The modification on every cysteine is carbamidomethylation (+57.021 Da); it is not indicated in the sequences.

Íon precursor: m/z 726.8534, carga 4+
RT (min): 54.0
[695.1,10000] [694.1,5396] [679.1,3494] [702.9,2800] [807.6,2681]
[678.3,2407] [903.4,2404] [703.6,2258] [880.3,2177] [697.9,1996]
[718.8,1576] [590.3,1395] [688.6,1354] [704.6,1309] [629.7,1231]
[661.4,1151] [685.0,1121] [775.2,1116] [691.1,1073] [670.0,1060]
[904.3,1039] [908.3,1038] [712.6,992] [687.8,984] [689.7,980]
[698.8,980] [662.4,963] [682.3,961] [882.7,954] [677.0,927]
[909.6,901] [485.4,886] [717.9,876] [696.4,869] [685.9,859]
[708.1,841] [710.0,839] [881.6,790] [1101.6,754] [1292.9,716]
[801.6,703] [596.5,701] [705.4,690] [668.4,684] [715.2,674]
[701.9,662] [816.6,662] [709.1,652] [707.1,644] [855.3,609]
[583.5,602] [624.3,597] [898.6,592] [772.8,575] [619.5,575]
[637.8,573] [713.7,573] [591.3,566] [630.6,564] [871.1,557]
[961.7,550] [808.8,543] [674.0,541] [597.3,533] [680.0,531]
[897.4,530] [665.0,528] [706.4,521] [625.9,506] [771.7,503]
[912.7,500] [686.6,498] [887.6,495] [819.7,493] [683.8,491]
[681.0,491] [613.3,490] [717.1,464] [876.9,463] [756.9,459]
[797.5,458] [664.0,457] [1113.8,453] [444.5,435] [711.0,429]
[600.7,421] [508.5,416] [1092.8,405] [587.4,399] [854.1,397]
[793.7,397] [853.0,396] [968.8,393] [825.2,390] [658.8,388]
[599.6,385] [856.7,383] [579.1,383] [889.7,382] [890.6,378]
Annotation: 590.3 = y5+; 703.6 = y6+; 903.4 = y8+; 661.4 = b7-H3PO4+; 855.3 = b9-H3PO4+; 691.1 = y12++ or b19-H2O+++; 591.3 = y5+ isotope; 704.6 = y6+ isotope; 904.3 = y8+ isotope
ID: S(+79.97)PTQAPPPPARKESFDSQSLINNQSK (confidence 55%); or SPTQAPPPPARKESFDS(+79.97)QSLINNQSK (confidence 15%); or SPTQAPPPPARKES(+79.97)FDSQSLINNQSK (confidence 15%); or SPTQAPPPPARKESFDSQS(+79.97)LINNQSK (confidence 10%)
Positional isomers that this scan does not fully resolve.
Source protein: Sorbin and SH3 domain containing 2 (Sorbs2, D3Z0N2); Taxon: Mus musculus

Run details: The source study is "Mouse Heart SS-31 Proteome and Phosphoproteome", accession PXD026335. Sample source (organism): Mus musculus. Hearts ground in liquid nitrogen, lysed in 8 M urea, reduced, alkylated and trypsin-digested, then desalted on tC18. Phosphopeptides enriched by Fe-IMAC; nanoLC C18 90 min gradient on an Orbitrap Velos, top-20 CID data-dependent acquisition. Conditions of this sample: material: heart; extract: phosphopeptide enrichment (Fe-IMAC); method: LTQ Orbitrap Velos, CID ion trap MS/MS. Proteolysis was carried out with trypsin. The fragments were produced by CID. Expect fragment mass errors of up to 0.5 m/z.